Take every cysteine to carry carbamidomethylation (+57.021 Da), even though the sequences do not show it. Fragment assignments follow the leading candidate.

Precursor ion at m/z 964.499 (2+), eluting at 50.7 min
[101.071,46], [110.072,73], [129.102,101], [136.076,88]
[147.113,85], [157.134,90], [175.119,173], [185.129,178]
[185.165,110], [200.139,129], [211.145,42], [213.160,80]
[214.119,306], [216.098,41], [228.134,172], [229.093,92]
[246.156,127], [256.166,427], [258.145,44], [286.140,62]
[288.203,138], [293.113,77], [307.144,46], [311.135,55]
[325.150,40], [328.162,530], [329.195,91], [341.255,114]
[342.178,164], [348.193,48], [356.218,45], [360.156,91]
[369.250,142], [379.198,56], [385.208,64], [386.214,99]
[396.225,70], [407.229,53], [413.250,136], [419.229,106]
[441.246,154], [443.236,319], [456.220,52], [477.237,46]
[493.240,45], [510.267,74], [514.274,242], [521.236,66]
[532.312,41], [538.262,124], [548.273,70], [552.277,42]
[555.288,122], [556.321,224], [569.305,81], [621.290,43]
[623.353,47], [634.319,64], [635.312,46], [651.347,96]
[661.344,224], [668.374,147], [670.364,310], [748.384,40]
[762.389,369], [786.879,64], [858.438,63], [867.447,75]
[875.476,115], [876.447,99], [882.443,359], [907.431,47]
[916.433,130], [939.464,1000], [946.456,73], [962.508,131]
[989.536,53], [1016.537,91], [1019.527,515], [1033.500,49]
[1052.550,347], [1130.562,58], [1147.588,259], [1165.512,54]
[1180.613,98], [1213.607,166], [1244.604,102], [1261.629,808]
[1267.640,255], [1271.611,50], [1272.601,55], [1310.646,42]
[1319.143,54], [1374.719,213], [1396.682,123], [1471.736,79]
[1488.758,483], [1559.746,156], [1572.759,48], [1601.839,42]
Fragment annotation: 175.12 y1 | 246.16 y2 | 556.32 y5 | 670.36 y6 | 882.44 y8 | 939.46 y9 | 1052.55 y10 | 1180.61 y11 | 1267.64 y12 | 634.32 y12++ | 1396.68 y13 | 1559.75 y14 | 185.13 b2 | 256.17 b3 | 369.25 b4 | 532.31 b5 | 748.38 b7 | 876.45 b8 | 989.54 b9 | 858.44 b8-H2O | 157.13 a2 | 341.26 a4 | 348.19 internal-AIY | 396.23 internal-QLGP | 477.24 internal-AIYE | 101.07 immonium Q | 136.08 immonium Y
Sequences that fit: {"ALAIYESQLGPDNPNVAR": "secure, 99%"}
Modified residues: none | Cleavages seen: 13 of 17 | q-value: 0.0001 | Stretches of unproven order: A1-L2, P11-D12, P14-V16

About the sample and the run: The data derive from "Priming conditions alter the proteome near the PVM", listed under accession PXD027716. Organism of origin: Mus musculus. Sample details: strain: T. gondii ME49 expressing GFP and luciferase; material: bone marrow-derived dendritic cells; treatment: Toxoplasma gondii infection; time: 2 h post-infection. Protease used: trypsin. The instrument was Q Exactive HF, and the fragmentation method was HCD.